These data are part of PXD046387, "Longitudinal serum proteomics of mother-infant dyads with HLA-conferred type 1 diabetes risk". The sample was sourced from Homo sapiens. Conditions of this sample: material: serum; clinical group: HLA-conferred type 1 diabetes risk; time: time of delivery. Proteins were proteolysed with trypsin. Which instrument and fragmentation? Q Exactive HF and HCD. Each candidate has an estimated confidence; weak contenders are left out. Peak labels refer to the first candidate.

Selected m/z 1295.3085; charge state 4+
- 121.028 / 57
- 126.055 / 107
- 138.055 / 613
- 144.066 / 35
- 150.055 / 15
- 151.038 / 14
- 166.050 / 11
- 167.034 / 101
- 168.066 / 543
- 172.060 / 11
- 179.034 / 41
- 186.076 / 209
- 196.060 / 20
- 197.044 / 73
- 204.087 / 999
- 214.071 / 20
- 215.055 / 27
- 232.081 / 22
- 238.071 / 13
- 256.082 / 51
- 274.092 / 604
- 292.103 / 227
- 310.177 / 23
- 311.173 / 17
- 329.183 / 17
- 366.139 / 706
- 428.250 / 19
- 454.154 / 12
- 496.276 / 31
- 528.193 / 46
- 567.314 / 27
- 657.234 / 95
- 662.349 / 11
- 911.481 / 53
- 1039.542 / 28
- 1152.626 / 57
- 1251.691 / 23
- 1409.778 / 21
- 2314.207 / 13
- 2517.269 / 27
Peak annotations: y(2) 310.177, y(4) 496.276, y(5) 567.314, y(9) 911.481, y(10) 1039.542, y(11) 1152.626, y(12) 1251.691, b(3) 329.183, b(4) 428.250, b(6) 662.349, b(3)-H2O 311.173, ox HexNAc fragment 138.055, ox HexNAc fragment 144.066, ox HexNAc-2H2O 168.066, ox HexNAc-H2O 186.076, ox HexNAc 204.087, ox HexHexNAc 366.139, ox Hex2HexNAc 528.193, Y0 2314.207, Y1 2517.269
Rank 1: VTQVYAENGTVLQGSTVASVYK carrying about 2864 Da of N-glycan of unsettled composition
Match confidence: fairly high
Alternatives: none found
Precursor neutral mass: 5177.205 Da